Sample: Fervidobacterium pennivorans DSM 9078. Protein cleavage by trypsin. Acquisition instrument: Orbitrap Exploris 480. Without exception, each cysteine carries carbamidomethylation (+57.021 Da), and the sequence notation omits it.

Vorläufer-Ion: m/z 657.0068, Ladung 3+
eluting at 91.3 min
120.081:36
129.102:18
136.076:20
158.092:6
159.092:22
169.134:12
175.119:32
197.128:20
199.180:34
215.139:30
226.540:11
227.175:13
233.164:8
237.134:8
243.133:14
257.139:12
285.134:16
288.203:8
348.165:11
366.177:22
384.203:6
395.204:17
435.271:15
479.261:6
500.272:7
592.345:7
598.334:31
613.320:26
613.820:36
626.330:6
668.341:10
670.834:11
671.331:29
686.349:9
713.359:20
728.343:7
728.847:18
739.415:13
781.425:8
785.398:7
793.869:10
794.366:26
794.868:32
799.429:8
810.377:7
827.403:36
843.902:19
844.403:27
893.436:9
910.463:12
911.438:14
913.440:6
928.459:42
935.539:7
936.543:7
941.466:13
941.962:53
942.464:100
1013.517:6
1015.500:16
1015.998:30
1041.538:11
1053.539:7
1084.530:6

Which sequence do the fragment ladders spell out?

From precursor m/z 657.0068 and charge 3+, the neutral mass comes to 1967.999 Da.

The y ladder begins at 19.018 (water plus a proton) and is read from the C-terminus:
y1 175.119: +156.101 = R
y2 288.203: +113.084 = L/I
y3 435.271: +147.068 = F
y4 598.334: +163.063 = Y
y5 713.359: +115.025 = D
y6 827.403: +114.044 = N
y7 928.459: +101.056 = T
y8 1041.538: +113.079 = L/I
Beyond the last y ion, up to the whole peptide (MH+): 927.47 = an unresolved gap

b series read N-terminus first; origin at a proton (1.007):
b2 243.133: +242.126 = a gap that could be E + L/I, or K + N
b? 686.349: +443.216 = an unresolved gap
b? 799.429: +113.080 = L/I

The complement of y 1041.538 lies 129.05 from b 799.429: E

Combined: {242.126}{443.216}LELTNDYFLR. These steps give only the mass of each gap. Mass does not tell L from I, so L stands for either.

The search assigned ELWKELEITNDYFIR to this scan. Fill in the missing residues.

EL weighs 242.127, for the gap of 242.126.
WKE weighs 443.217, for the gap of 443.216.
Peptide mass: 1967.999 Da (calculated).

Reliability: 0.99
Peak annotations:
| m/z | ion |
|---|---|
| 928.459 | y7 |
| 120.081 | F immonium |
| 827.403 | y6 |
| 175.119 | y1 |
| 598.334 | y4 |
| 215.139 | a2 |
| 159.092 | W immonium |
| 713.359 | y5 |
| 136.076 | Y immonium |
| 435.271 | y3 |
| 243.133 | b2 |
| 910.463 | b7-H2O |
| 1041.538 | y8 |
| 668.341 | b5-H2O |
| 686.349 | b5 |
| 781.425 | b6-H2O |
| 799.429 | b6 |
| 288.203 | y2 |
| 810.377 | y6-NH3 |
| 500.272 | internal KELE |
| 158.092 | y1-NH3 |